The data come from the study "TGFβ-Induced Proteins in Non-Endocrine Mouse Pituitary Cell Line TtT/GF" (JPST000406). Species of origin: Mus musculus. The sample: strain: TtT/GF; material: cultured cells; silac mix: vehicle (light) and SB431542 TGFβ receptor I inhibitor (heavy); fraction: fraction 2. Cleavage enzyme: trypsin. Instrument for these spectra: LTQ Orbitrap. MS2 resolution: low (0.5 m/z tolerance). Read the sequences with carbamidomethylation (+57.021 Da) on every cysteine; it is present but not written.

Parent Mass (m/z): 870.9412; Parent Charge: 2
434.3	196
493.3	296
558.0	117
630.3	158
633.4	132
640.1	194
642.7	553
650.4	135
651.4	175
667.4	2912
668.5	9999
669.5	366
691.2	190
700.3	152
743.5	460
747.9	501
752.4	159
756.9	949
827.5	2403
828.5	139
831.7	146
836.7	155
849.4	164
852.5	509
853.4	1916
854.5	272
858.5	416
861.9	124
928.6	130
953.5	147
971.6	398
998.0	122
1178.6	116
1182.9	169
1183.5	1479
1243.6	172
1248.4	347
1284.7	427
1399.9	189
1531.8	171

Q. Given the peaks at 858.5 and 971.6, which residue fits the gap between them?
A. Measured gap 113.1 versus residue mass 113.1: a match to leucine or isoleucine (L/I).

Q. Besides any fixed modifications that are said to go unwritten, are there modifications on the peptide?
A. Yes, modified as follows: a heavy SILAC label on K16.

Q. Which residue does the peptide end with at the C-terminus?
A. Lysine (K).

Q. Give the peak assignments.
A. 493.3 [y5], 743.5 [y7], 858.5 [y8], 971.6 [y9], 1183.5 [y11], 1284.7 [y12], 642.7 [y12^2], 756.9 [y14^2], 1531.8 [b14], 747.9 [y14-H2O^2]

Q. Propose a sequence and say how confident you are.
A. LDIDTPDIDIHGPEGK[Label:13C(6)]
Est. probability: 99%

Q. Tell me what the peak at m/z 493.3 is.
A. Ion: y5. m/z: 493.3. Corresponds to the last 5 residues (GPEGK), charge 1+.

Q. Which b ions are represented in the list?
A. b14.